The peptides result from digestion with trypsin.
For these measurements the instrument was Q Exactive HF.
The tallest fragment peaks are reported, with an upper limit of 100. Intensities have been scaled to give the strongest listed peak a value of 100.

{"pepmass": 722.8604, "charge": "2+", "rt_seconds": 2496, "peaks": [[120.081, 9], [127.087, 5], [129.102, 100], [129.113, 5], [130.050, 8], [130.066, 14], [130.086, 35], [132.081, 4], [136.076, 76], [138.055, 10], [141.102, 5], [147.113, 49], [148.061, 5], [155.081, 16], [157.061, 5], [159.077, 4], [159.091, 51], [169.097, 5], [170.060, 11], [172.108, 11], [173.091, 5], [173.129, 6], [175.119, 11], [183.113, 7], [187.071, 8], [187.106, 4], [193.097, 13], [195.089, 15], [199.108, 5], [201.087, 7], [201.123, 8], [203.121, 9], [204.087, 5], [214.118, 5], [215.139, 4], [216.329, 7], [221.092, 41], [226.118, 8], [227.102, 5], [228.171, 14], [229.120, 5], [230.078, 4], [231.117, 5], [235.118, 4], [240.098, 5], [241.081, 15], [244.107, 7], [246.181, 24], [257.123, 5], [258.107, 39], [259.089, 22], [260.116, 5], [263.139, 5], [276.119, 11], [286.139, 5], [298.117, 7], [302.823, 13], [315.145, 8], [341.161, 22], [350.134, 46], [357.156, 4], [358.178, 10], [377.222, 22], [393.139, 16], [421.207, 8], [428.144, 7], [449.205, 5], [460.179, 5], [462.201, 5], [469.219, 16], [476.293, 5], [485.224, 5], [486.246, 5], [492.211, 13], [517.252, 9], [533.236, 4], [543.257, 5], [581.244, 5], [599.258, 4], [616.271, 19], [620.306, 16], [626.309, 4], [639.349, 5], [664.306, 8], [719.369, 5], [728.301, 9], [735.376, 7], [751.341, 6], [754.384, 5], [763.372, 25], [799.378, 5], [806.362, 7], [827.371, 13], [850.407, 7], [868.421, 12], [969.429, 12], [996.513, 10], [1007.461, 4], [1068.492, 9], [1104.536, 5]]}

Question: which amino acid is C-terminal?
Lysine (K)

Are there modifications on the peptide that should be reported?
The answer is no.

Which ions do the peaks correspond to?
147.113 y(1); 246.181 y(2); 377.222 y(3); 476.293 y(4); 639.349 y(5); 754.384 y(6); 868.421 y(7); 996.513 y(8); 221.092 b(2); 350.134 b(3); 449.205 b(4); 806.362 b(7); 969.429 b(8); 485.224 b(8)++; 1068.492 b(9); 129.102 y(1)-H2O; 130.086 y(1)-NH3; 228.171 y(2)-H2O; 850.407 y(7)-H2O; 193.097 a(2); 421.207 a(4); 286.139 internal GEV; 393.139 internal NDY; 492.211 internal NDYV; 136.076 imm(Y)

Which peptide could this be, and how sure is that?
YGEVKNDYVMVK
Certainty: 99%

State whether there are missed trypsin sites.
n = 1; after K5.